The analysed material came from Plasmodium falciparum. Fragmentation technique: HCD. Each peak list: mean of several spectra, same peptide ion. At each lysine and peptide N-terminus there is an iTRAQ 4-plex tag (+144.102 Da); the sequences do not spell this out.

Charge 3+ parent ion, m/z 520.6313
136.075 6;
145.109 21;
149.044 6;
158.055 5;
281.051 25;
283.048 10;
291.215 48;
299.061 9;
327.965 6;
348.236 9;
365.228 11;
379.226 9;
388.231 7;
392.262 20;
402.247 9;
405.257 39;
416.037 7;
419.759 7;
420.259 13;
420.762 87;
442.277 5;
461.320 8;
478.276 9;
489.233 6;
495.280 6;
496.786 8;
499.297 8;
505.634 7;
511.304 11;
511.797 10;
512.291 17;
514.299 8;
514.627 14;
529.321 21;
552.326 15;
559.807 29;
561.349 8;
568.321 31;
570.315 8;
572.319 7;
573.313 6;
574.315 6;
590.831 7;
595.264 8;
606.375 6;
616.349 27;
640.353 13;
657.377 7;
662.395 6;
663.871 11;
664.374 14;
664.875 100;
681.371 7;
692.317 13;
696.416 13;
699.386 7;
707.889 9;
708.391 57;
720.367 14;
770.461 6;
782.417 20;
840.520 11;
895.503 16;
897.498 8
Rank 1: SPLYDKYGGK (near certain)
PTMs: only the fixed ones
Molecular formula: C64[13C]9H114N15[15N]3O19
Calculated monoisotopic mass: 1558.8721 Da
Share of listed intensity explained: 49%
Cleavages seen: 9 of 9
Peak labels:
ion	m/z
y1+	291.215
y2+	348.236
y3+	405.257
y4+	568.321
y5+	840.520
y5++	420.762
y6++	478.276
y7++	559.807
y8++	616.349
y9++	664.875
b3+	442.277
b5+	720.367
b6++	496.786
y3-NH3+	388.231
parent-H2O+++	514.627
internal-PLYD	489.233
internal-LYDK	664.374
immonium Y	136.075
tag ion	145.109